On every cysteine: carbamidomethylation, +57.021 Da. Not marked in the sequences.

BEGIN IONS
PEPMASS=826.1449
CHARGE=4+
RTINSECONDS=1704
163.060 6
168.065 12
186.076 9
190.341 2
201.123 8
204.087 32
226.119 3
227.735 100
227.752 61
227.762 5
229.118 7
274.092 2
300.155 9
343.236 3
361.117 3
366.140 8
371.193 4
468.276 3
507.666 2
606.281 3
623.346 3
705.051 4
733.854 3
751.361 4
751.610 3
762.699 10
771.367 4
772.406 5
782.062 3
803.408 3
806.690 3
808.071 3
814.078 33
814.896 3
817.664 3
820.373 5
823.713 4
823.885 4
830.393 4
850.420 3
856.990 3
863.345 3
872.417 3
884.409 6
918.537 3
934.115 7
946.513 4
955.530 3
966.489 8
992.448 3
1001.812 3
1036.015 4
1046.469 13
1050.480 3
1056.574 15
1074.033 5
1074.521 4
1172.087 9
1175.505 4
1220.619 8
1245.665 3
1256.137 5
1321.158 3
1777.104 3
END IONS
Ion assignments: 468.28 -> y8++; 1074.03 -> y19++; 1172.09 -> y21++ +PV; 1220.62 -> y22++ +P; 814.08 -> y22+++; 1256.14 -> y23++ +A; 934.12 -> y25+++ +CE; 751.36 -> y27++++ +AM; 229.12 -> b2+ +VE; 300.16 -> b3+ +A; 371.19 -> b4+ +A; 1245.67 -> y11-NH3+; 1175.51 -> b22-NH3++; 201.12 -> a2+; 361.12 -> int CEA; 751.61 -> y27++++ isotope
Proposed peptide: VEAAMCEAPPVTDSTQHSQPTEPLAPERPR
P(correct): 0.90
Modified residues: only the fixed ones; Theoretical neutral mass: 3300.5503 Da; Mass error: +0.1 ppm; Explained intensity: 22%

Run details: The digest was prepared with trypsin. Fragmentation by HCD.